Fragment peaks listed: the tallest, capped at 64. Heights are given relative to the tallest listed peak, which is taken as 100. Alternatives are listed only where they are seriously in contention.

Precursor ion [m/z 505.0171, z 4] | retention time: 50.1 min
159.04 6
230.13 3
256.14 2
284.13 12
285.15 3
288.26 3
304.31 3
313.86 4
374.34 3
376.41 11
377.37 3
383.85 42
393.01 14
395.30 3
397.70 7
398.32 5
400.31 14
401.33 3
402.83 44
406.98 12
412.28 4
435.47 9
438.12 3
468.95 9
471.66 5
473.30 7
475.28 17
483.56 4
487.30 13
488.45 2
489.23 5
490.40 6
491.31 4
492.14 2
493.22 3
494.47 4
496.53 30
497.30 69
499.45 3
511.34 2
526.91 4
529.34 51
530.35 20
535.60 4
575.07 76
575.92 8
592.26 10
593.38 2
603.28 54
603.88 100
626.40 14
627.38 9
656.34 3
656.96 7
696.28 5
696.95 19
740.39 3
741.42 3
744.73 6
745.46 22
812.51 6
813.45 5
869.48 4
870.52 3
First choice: [+229.1629]-AVEPWGPDLHRPEER
Confidence: 99%
Calculated mass: 2016.0380 Da
Mass error: +0.6 ppm
Explained intensity: 50%
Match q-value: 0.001
From protein: Zinc finger protein 48 (ZNF48, Q96MX3)
Species: Homo sapiens
Precursor neutral mass: 2016.039 Da
Order taken from the database: A1-V2, P7-D8, L9-E13, E14-R15
Ions assigned:
y9²⁺	575.07
y12³⁺	497.30
y10²⁺	603.28
b3	529.34
y10³⁺	402.83
y9³⁺	383.85
b4	626.40
b2	400.31
b5²⁺	406.98
b6²⁺	435.47
y7²⁺	468.95
b5	812.51
imm W	159.04
b6	869.48
b2 isotope	401.33
b6 isotope	870.52
y2	304.31
b3-H2O	511.34

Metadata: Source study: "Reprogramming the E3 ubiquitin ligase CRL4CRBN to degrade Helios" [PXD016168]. The biological source of the sample is Homo sapiens. Sample details: run type: fraction series; strain: Jurkat; material: cells; health: T-cell acute lymphoblastic leukemia cell line; time: 4 hours; tmt channels: vehicle (DMSO) x3, ALV1 1 µM, ALV2 1 µM; fraction: 7. The digestion used trypsin. Precursors were fragmented using CID; instrument: Orbitrap Fusion Lumos. Expect fragment mass errors of up to 0.5 m/z.